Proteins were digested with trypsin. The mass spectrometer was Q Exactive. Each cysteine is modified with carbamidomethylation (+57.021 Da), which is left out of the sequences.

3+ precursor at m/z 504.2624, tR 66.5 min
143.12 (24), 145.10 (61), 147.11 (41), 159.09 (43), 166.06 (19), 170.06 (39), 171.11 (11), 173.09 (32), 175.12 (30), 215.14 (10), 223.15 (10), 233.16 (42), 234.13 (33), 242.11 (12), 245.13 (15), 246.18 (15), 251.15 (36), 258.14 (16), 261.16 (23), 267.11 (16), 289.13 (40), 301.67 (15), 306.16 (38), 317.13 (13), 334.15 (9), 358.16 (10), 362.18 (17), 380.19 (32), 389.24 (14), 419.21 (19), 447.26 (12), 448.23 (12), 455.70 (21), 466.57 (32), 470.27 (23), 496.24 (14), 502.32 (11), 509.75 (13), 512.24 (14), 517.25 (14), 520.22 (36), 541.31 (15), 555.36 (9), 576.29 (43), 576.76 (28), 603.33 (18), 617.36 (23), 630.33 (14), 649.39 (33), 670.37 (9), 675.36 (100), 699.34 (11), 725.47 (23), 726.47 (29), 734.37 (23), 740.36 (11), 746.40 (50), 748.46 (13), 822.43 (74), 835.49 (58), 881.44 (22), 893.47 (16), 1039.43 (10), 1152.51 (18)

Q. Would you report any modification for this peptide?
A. The answer is no.

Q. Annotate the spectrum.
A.
147.11 → y_1
246.18 → y_2
603.33 → y_5
734.37 → y_6
881.44 → y_7
509.75 → y_8^2
699.34 → y_11^2
466.57 → y_11^3
251.15 → b_2
380.19 → b_3
630.33 → b_5
512.24 → b_8^2
1152.51 → b_9
576.76 → b_9^2
362.18 → b_3-H2O
223.15 → a_2

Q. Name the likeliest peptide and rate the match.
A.
1) IHELHFMDELVK - secure, 99%
Probably co-isolated: RLATLLGLQAPPTR, 3+, precursor 502.98. Ions: y_1 175.12, y_4 470.27, y_5 541.31, b_5 555.36, b_7 725.47